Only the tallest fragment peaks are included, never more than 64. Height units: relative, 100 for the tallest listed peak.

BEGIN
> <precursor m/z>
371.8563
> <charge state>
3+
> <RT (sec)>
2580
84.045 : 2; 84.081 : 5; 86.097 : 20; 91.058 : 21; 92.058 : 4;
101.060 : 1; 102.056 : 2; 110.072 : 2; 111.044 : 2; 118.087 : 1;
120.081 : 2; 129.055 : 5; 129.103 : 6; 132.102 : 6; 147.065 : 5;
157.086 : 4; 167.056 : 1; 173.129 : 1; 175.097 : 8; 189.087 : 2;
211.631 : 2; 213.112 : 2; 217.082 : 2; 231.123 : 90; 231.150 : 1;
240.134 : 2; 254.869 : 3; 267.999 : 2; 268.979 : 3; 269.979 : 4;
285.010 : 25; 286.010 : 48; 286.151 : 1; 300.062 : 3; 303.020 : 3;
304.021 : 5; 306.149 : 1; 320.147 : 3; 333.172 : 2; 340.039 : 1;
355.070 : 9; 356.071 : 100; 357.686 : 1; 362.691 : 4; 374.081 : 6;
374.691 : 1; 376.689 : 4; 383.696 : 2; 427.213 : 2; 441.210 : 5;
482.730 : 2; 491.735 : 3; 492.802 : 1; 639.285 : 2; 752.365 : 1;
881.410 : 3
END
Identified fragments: 132.102 = y1 +L, 217.082 = b2 +SE, 639.285 = b5 +HRE, 320.147 = b5++, 752.365 = b6 +L, 376.689 = b6++, 881.410 = b7 +E, 441.210 = b7++, 491.735 = b8++ +T, 482.730 = b8-H2O++, 189.087 = a2, 84.045 = imm. E-H2O, 86.097 = imm. L/I, 102.056 = imm. E, 110.072 = imm. H
Candidate sequences:
1) SEHRELETL (probable)
Theoretical neutral mass: 1112.5462 Da | Explained intensity: 13% | Bonds covered: 5 of 8 | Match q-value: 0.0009 | Organism: Homo sapiens | Measured neutral mass: 1112.547 Da

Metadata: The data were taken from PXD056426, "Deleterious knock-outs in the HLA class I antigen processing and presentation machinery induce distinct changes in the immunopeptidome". The biological source of the sample is Homo sapiens. Sample details: strain: HAP1; material: cultured cells; extract: HLA class I immunopeptides (W6/32 immunoprecipitation). Peptides analyzed as is, no protease digest. Run on Q Exactive HF, fragmented with HCD.